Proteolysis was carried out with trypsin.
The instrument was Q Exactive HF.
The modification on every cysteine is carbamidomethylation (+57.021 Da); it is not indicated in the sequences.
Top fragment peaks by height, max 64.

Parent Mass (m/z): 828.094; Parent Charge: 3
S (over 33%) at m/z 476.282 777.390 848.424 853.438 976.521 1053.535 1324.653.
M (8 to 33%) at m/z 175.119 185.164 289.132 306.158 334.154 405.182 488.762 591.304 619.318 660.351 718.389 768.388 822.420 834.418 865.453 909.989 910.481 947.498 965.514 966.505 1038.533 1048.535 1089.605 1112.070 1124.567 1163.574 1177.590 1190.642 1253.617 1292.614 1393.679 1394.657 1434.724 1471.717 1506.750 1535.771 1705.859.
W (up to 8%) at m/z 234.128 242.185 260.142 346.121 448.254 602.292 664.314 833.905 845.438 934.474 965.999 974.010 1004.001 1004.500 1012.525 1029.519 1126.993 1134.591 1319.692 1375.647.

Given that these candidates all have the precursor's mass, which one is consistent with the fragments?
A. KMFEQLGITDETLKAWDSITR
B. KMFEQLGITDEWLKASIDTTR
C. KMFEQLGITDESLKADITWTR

Pick A, KMFEQLGITDETLKAWDSITR. b and y ions matched in the spectrum: 31 for A, 23 for B and 22 for C.

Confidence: high
Matched peaks:
m/z 175.119: y1
m/z 476.282: y4
m/z 591.304: y5
m/z 848.424: y7
m/z 976.521: y8
m/z 488.762: y8++
m/z 1089.605: y9
m/z 1190.642: y10
m/z 1319.692: y11
m/z 660.351: y11++
m/z 1434.724: y12
m/z 1535.771: y13
m/z 768.388: y13++
m/z 909.989: y16++
m/z 974.010: y17++
m/z 1038.533: y18++
m/z 1112.070: y19++
m/z 1177.590: y20++
m/z 260.142: b2
m/z 664.314: b5
m/z 777.390: b6
m/z 834.418: b7
m/z 947.498: b8
m/z 1048.535: b9
m/z 1163.574: b10
m/z 1292.614: b11
m/z 1393.679: b12
m/z 1506.750: b13
m/z 1705.859: b15
m/z 853.438: b15++
m/z 1004.001: b17++
m/z 1029.519: y18-H2O++
m/z 1375.647: b12-H2O
m/z 822.420: parent-NH3+++
m/z 242.185: int. LK
m/z 346.121: int. TDE
m/z 1004.500: b17++ M+1